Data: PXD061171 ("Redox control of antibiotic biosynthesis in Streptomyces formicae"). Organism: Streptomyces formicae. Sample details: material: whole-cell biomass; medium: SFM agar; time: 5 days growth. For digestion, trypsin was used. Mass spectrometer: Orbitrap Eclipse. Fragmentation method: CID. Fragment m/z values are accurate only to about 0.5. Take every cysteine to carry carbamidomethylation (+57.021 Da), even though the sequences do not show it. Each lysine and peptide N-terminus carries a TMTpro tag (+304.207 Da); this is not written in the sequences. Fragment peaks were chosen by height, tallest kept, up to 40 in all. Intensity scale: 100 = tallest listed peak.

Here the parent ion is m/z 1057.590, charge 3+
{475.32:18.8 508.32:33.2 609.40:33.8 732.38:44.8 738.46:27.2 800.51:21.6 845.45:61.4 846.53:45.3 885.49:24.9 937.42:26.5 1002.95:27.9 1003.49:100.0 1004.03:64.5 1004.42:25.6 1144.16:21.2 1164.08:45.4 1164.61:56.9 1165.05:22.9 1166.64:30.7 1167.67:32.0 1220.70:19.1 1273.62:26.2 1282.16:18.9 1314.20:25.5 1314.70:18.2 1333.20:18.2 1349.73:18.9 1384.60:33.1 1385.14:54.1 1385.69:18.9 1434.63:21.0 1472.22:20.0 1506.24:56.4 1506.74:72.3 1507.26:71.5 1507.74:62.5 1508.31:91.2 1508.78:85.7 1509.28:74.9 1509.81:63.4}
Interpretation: VAAGELPEGWEEKLPAFETGK (0.99)
Theoretical neutral mass: 3169.7481 Da
Intensity explained: 30%
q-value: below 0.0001
Protein match: Transketolase (KY5_1859, A0A291Q5W8)
Position in protein: 349-369
Organism: Streptomyces formicae
Observed mass: 3169.748 Da
Labelled peaks: 1003.49 -> b13 2+, 845.45 -> b6, 1164.08 -> y15 2+, 732.38 -> b5, 609.40 -> y3, 508.32 -> y2, 1384.60 -> y20 2+, 1166.64 -> y8, 738.46 -> y4, 885.49 -> y5, 1282.16 -> b18 2+, 475.32 -> b2, 1314.70 -> b10